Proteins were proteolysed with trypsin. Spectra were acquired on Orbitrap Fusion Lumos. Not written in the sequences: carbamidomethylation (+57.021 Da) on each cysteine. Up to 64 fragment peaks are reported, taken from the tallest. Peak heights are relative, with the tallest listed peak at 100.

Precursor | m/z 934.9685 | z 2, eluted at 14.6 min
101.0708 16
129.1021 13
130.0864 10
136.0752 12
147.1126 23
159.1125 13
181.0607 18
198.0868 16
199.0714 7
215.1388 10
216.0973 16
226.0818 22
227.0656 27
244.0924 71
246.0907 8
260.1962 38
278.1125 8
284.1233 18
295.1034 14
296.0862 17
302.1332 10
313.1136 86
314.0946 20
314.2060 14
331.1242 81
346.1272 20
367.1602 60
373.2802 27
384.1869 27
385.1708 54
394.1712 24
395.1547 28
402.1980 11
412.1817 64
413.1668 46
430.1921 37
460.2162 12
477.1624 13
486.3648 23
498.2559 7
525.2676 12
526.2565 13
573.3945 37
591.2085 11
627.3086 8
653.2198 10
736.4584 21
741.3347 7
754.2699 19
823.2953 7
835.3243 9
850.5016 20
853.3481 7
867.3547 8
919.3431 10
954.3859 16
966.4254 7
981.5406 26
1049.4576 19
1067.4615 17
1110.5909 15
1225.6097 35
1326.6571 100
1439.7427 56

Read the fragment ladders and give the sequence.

Neutral precursor mass: 1867.922 Da, from m/z 934.9685 at charge 2+.

y series, C-terminal end first, starting from the mass of water plus a proton (19.018):
y1 147.1126: +128.0948 = K
y2 260.1962: +113.0836 = L/I
y3 373.2802: +113.0840 = L/I
y4 486.3648: +113.0846 = L/I
y5 573.3945: +87.0297 = S
y6 736.4584: +163.0639 = Y
y7 850.5016: +114.0432 = N
y8 981.5406: +131.0390 = M
y9 1110.5909: +129.0503 = E
y10 1225.6097: +115.0188 = D
y11 1326.6571: +101.0474 = T
y12 1439.7427: +113.0856 = L/I
Last y -> MH+ (whole peptide): 429.19 = an unread stretch

b ladder (N-terminus first), start = proton (1.007):
b2 244.0924: +243.0851 = a gap (could be D + Q, or E + N, or G + W, in either order)
b3 331.1242: +87.0318 = S
b4 430.1921: +99.0679 = V

So far the sequence reads [gap 243.0851]SVLTDEMNYSLLLK, with masses in place of the unread parts. L is written for L/I.

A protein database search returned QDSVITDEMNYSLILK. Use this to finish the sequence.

Gap 243.0851 -> QD (243.086)
The whole peptide comes to 1867.924 Da, against 1867.922 measured.

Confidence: 99%
Fragment matches: {"y1 +K": 147.1126, "y2 +L": 260.1962, "y3 +I": 373.2802, "y4 +L": 486.3648, "y5 +S": 573.3945, "y6 +Y": 736.4584, "y7 +N": 850.5016, "y8 +M": 981.5406, "y9 +E": 1110.5909, "y10 +D": 1225.6097, "y11 +T": 1326.6571, "y12 +I": 1439.7427, "b2 +QD": 244.0924, "b3 +S": 331.1242, "b4 +V": 430.1921, "y1-H2O": 129.1021, "y1-NH3": 130.0864, "b2-H2O": 226.0818, "b2-NH3": 227.0656, "b3-H2O": 313.1136, "b3-NH3": 314.0946, "b4-H2O": 412.1817, "b4-NH3": 413.1668, "b5-H2O": 525.2676, "b7-H2O": 741.3347, "a1": 101.0708, "a2": 216.0973, "a4": 402.1980, "int(IT)": 215.1388, "int(MN)": 246.0907, "int(NY)": 278.1125, "int(DSV-H2O)": 284.1233, "int(DSV)": 302.1332, "int(VIT)": 314.2060, "int(TDEM)": 477.1624, "imm(Y)": 136.0752}